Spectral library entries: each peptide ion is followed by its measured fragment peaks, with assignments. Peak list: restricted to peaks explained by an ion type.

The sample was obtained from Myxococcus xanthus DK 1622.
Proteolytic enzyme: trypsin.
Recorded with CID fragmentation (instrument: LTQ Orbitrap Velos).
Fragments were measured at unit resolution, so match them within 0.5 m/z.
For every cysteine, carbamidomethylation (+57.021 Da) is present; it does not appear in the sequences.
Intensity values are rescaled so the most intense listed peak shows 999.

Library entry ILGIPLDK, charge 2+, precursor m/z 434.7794
642.38 (I=999) (y6)
227.14 (I=245) (b2)
199.11 (I=209) (a2)
472.33 (I=141) (y4)
643.36 (I=126) (y6+i)
397.25 (I=80) (b4)
755.52 (I=77) (y7)
473.29 (I=32) (y4+i)
284.13 (I=27) (b3)
607.33 (I=25) (b6)
Probability: 99%

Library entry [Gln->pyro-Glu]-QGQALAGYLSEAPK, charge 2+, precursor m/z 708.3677
864.48 (I=999) (y8)
698.90 (I=773) (precursor-H2O(2+))
935.46 (I=761) (y9)
481.18 (I=713) (b5)
552.26 (I=543) (b6)
368.25 (I=406) (b4)
1172.54 (I=400) (b12)
531.40 (I=389) (y5)
644.34 (I=372) (y6)
609.33 (I=366) (b7)
1030.51 (I=346) (y10-H2O)
444.27 (I=330) (y4)
885.41 (I=315) (b9)
297.20 (I=285) (b3 or y3-H2O)
972.44 (I=274) (b10)
244.11 (I=264) (y2)
1101.54 (I=246) (b11)
315.14 (I=240) (y3)
279.07 (I=176) (b3-H2O)
453.21 (I=163) (a5)
482.29 (I=161) (b5+i)
1031.66 (I=148) (y10-H2O+i)
Probability: 90%

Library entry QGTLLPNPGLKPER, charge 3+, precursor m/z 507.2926
495.44 (I=999) (b5-H2O or y9-H2O(2+))
398.83 (I=804) (y7(2+))
796.65 (I=620) (y7)
561.01 (I=394) (y10(2+))
401.21 (I=309) (y3)
383.22 (I=273) (b4-NH3 or y3-H2O)
797.67 (I=270) (y7+i)
642.34 (I=219) (y5)
529.50 (I=212) (y4)
456.10 (I=207) (y8(2+))
617.32 (I=195) (y11(2+))
439.98 (I=159) (b9(2+))
175.22 (I=73) (y1)
186.12 (I=71) (b2)
402.10 (I=58) (y3+i)
973.67 (I=56) (b10-H2O)
Probability: 95%